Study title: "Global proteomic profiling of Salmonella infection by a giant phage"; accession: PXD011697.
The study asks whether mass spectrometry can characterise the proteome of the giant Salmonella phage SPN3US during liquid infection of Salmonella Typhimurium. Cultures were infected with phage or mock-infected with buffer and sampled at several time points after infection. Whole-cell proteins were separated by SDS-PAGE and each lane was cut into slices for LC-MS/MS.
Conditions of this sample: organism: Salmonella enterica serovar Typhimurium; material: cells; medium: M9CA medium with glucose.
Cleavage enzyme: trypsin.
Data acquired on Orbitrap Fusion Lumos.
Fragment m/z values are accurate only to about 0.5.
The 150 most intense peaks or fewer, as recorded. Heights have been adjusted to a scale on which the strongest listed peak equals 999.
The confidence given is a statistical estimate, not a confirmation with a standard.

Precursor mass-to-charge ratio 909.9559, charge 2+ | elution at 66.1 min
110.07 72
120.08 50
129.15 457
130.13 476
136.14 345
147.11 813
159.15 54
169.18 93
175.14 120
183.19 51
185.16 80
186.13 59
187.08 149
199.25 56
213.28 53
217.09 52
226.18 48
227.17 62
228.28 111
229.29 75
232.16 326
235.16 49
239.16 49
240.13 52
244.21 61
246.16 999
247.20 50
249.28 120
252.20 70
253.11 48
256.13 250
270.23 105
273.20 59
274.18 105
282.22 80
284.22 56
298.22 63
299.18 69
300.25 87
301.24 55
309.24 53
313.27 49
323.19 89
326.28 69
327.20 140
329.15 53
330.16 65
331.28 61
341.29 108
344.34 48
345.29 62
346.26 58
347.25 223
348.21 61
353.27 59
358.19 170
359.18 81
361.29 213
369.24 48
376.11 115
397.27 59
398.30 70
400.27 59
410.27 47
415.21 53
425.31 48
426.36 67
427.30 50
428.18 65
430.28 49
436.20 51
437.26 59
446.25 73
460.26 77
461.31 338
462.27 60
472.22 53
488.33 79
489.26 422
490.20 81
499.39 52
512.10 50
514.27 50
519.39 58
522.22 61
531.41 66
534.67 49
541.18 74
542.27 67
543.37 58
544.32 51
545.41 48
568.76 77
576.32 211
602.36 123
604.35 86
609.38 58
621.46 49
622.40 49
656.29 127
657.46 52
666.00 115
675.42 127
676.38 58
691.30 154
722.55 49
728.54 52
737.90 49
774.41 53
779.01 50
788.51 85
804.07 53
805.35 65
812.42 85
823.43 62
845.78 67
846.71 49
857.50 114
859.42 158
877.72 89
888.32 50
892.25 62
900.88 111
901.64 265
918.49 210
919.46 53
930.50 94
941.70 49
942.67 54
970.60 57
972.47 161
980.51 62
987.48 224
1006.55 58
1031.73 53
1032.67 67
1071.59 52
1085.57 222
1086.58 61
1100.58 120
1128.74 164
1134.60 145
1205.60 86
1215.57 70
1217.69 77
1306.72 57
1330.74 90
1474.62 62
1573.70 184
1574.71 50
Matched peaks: 147.11: y1; 246.16: y2; 361.29: y3; 604.35: y5; 691.30: y6; 1217.69: y10; 1330.74: y11; 666.00: y11(2+); 376.11: b3; 489.26: b4; 602.36: b5; 918.49: b7; 1128.74: b9; 1215.57: b10; 1573.70: b13; 129.15: y1-18; 130.13: y1-17; 228.28: y2-18; 358.19: b3-18; 185.16: a2; 461.31: a4; 1100.58: a9; 900.88: precursor-18(2+); 136.14: Imm-Y; 919.46: b7 iso1; 1574.71: b13 iso1
Possible peptides:
1. [-17.0265]-QTYILC[+57.0215]RPLSNEDVK (prob. 99%)
Modifications: cyclisation to pyroglutamate on the N-terminus and carbamidomethylation on C6 | Mass error: -0.5 ppm | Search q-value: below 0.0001 | Measured neutral mass: 1817.897 Da